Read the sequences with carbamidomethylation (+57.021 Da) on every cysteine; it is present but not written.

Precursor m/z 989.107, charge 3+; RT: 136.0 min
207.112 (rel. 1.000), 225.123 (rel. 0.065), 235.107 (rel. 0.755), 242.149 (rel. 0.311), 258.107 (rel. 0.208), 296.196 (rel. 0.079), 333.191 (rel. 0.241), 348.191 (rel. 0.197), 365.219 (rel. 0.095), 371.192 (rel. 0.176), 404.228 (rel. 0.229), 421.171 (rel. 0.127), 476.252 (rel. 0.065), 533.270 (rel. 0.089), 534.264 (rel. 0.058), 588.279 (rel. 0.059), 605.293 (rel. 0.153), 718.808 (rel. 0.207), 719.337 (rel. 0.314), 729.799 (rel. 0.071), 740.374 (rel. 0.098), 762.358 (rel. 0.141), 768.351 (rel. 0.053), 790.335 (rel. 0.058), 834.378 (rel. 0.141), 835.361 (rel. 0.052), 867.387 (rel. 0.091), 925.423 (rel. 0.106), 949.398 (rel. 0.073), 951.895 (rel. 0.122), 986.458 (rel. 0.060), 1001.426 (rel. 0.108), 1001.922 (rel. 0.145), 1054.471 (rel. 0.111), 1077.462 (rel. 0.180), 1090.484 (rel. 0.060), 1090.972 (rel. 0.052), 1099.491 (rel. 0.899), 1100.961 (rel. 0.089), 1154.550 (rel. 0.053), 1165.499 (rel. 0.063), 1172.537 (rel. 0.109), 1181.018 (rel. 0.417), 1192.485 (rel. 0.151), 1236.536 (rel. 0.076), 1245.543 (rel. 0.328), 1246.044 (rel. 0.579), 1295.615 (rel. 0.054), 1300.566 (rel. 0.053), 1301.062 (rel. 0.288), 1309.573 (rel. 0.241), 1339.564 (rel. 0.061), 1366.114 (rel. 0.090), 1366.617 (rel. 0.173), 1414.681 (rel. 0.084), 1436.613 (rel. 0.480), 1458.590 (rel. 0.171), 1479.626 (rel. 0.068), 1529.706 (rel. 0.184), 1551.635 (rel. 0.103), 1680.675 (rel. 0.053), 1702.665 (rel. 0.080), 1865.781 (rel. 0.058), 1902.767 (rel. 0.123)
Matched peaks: y2 +WK at 333.191, y3 +A at 404.228, y4 +E at 533.270, y6 +DW at 834.378, y7 +D at 949.398, y8 +Q at 1077.462, y9 +D at 1192.485, y10 +F at 1339.564, y11 +P at 1436.613, y11 2+ at 718.808, y12 +D at 1551.635, y13 +E(+21.98) at 1702.665, y15 +SI at 1902.767, y15 2+ at 951.895, y16 2+ +V at 1001.426, y18 2+ +PV at 1099.491, y19 2+ +Y at 1181.018, y20 2+ +E at 1245.543, y21 2+ +Q at 1309.573, y22 2+ +I at 1366.114, b2 +SF at 235.107, b3 +I at 348.191, b4 +Q at 476.252, b5 +E at 605.293, b6 +Y at 768.351, b12 at 1414.681, b13 +D at 1529.706, y18-H2O 2+ at 1090.484, y18-NH3 2+ at 1090.972, y20-H2O 2+ at 1236.536, y21-H2O 2+ at 1300.566, y21-NH3 2+ at 1301.062, a2 at 207.112, IQ internal at 242.149, QE internal at 258.107, PVV internal at 296.196, IQE internal at 371.192, QEY internal at 421.171, y16 2+ iso1 at 1001.922, y20 2+ iso1 at 1246.044, y22 2+ iso1 at 1366.617
Call: SFIQEYPVVSIEDPFDQDDWEAWK + a sodium ion in place of a proton (+21.982 Da) (site open)
Confidence: 90%
Neutral mass: 2964.299 Da

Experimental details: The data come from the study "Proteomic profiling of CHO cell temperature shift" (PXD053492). Organism(s): Cricetulus griseus. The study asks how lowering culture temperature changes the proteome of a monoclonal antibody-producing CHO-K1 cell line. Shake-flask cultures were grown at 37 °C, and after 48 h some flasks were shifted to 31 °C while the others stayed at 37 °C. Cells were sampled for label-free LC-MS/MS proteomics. Conditions of this sample: strain: CHO-K1 (monoclonal antibody producing); material: cells; medium: SFM-II; treatment: 37 °C (no shift). Proteins were subjected to digestion with trypsin. MS/MS on Orbitrap Eclipse, fragmentation by HCD.